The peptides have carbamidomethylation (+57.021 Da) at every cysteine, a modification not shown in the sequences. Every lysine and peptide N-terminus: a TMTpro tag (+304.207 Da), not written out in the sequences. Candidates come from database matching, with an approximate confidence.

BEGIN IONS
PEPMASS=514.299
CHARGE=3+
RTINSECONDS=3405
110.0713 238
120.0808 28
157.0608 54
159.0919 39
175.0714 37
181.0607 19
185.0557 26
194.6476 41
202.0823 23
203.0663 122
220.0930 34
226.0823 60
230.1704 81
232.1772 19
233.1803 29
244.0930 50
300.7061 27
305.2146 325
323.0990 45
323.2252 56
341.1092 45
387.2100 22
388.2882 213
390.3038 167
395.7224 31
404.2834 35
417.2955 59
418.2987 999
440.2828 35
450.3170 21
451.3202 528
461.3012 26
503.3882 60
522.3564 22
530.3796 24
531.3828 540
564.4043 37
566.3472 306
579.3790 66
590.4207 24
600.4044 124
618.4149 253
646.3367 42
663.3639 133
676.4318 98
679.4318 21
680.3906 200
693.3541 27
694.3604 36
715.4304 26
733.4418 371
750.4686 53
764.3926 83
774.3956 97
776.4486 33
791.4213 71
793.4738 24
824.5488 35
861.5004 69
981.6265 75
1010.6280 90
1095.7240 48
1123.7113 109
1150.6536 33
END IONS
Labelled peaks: [(451.32, "y1+"), (566.35, "y2+"), (680.39, "y3+"), (418.30, "b1+"), (531.38, "b2+"), (618.41, "b3+"), (733.44, "b4+"), (861.50, "b5+"), (663.36, "y3-NH3+"), (791.42, "y4-NH3+"), (395.72, "y4-H2O++"), (600.40, "b3-H2O+"), (715.43, "b4-H2O+"), (390.30, "a1+"), (503.39, "a2+"), (590.42, "a3+"), (175.07, "int. SD-CO"), (185.06, "int. SD-H2O"), (203.07, "int. SD"), (244.09, "int. DQ"), (305.21, "intact tag")]
Best candidate: LISDQNDK 99%
Mods: only the fixed ones
Explained intensity: 66%
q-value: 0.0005
Protein: Lamin B2 (Lmnb2, D3ZLC1)
Position in protein: 287-294
Order not fixed by the main ion series: none

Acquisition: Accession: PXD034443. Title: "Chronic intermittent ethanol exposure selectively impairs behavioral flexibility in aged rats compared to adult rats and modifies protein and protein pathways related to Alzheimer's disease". Sample source (organism): Rattus norvegicus. The protease used was trypsin. Acquired on Q Exactive HF.